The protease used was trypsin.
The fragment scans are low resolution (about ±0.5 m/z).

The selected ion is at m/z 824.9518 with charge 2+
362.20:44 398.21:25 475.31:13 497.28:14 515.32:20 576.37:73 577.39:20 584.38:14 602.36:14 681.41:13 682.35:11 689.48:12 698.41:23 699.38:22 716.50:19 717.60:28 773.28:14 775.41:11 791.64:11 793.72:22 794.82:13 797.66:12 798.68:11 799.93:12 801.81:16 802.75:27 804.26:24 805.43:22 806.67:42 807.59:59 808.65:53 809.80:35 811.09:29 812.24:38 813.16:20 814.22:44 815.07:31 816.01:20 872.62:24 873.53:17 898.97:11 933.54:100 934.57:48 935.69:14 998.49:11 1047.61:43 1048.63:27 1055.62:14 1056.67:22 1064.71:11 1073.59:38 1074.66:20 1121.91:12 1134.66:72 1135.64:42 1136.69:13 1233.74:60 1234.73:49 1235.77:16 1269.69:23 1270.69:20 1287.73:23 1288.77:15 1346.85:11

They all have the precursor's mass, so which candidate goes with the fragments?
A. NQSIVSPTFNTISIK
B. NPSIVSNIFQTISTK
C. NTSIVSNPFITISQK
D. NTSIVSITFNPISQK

NTSIVSNPFITISQK, labeled C.

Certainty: secure
Fragment assignments: {"362.20": "y3 +SQK", "475.31": "y4 +I", "576.37": "y5 +T", "689.48": "y6 +I", "933.54": "y8 +PF", "1047.61": "y9 +N", "1134.66": "y10 +S", "1233.74": "y11 +V", "1346.85": "y12 +I", "717.60": "y13++ +S", "515.32": "b5", "602.36": "b6 +S", "716.50": "b7 +N", "1073.59": "b10 +PFI", "1287.73": "b12 +TI", "398.21": "b4-H2O", "497.28": "b5-H2O", "584.38": "b6-H2O", "698.41": "b7-H2O", "1055.62": "b10-H2O", "1269.69": "b12-H2O", "577.39": "y5 iso1", "934.57": "y8 iso1", "1048.63": "y9 iso1", "1074.66": "b10 iso1", "1135.64": "y10 iso1", "1234.73": "y11 iso1", "1288.77": "b12 iso1"}